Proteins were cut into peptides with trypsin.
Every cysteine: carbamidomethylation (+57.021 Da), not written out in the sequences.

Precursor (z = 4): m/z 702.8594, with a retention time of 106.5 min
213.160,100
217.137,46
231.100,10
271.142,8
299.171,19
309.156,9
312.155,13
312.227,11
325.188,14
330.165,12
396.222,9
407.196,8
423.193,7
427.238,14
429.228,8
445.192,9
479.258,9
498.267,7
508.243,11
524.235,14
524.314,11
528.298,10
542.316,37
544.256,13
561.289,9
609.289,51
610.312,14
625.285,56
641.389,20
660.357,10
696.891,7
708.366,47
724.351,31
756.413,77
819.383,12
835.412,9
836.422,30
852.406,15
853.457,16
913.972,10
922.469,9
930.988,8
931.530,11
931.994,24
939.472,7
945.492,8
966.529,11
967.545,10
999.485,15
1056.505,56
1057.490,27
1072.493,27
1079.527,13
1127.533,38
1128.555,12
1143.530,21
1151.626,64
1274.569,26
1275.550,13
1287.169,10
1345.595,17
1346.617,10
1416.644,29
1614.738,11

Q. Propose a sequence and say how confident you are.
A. VIVTEVDPINALQAAM[+15.9949]AGYQVTTMEK [fairly confident, 95%]

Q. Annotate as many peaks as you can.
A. b2+ at 213.160, b7+ at 756.413, b11+ at 1151.626, y9+ at 1056.505, y5+ at 609.289, y6+ at 708.366, y10+ at 1127.533, b5+ at 542.316, y7+ at 836.422, y13+ at 1416.644, y11+ at 1274.569, b6+ at 641.389, internal INA at 299.171, y12+ at 1345.595, b8+ at 853.457, y8+ at 999.485, internal PIN at 325.188, internal VDP at 312.155, y7-NH3+ at 819.383, internal VTE at 330.165, y4+ at 508.243, b5-H2O+ at 524.314, b3+ at 312.227, internal TEVD at 445.192, internal PINA at 396.222, y3+ at 407.196, internal QAA at 271.142

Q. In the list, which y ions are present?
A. y3, y4, y5, y6, y7, y8, y9, y10, y11, y12 and y13.

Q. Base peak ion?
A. m/z 213.160 is identified as b2+, representing the first 2 residues (VI), charge 1+.

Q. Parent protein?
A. Adenosylhomocysteinase (SMACR_03032, A0A8S8ZTV9), residues 242 to 267.